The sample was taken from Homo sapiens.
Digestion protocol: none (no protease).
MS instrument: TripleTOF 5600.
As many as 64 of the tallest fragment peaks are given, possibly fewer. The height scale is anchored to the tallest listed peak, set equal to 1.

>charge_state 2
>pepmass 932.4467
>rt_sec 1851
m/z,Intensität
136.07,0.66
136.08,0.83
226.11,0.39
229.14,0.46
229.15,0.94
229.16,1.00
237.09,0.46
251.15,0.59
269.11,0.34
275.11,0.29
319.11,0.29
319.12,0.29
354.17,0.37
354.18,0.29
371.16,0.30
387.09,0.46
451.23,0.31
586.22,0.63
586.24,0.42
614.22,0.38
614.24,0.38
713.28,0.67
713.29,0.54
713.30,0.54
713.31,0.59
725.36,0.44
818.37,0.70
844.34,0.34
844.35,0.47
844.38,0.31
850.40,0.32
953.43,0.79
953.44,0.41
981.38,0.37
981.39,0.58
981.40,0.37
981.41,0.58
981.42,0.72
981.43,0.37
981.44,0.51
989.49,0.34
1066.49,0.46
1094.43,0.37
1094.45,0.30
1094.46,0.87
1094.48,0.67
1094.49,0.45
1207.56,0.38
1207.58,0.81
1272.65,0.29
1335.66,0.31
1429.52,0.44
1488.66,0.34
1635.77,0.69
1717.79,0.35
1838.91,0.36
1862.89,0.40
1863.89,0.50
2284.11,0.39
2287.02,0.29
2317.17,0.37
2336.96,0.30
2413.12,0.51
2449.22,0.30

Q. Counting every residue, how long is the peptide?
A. 16 amino acid residues.

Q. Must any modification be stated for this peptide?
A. No.

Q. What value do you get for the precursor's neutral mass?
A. Computed: 1862.879 Da. Method: (m/z − 1.00728) × 2.

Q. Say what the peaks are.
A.
| m/z | ion |
|---|---|
| 229.16 | y2 +PL |
| 614.22 | b5 |
| 713.29 | b6 +V |
| 844.34 | b7 +M |
| 981.39 | b8 +H |
| 1094.48 | b9 +L |
| 1207.56 | b10 +L |
| 1335.66 | b11 +Q |
| 725.36 | b12 2+ +N |
| 1635.77 | b14 +AD |
| 818.37 | b14 2+ |
| 586.24 | a5 |
| 1066.49 | a9 |
| 1863.89 | precursor |

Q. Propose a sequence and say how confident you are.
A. MTEDHVMHLLQNADPL
Certainty: 99%
Alternatives: none

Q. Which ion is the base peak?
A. For m/z 229.16, the assignment is y2: the last 2 residues (PL), charge 1+.

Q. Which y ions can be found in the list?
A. y2.

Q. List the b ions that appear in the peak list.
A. b5, b6, b7, b8, b9, b10, b11, b12 and b14.

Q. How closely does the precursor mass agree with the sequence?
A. m/z (calc) = 932.4400; error = +7.2 ppm.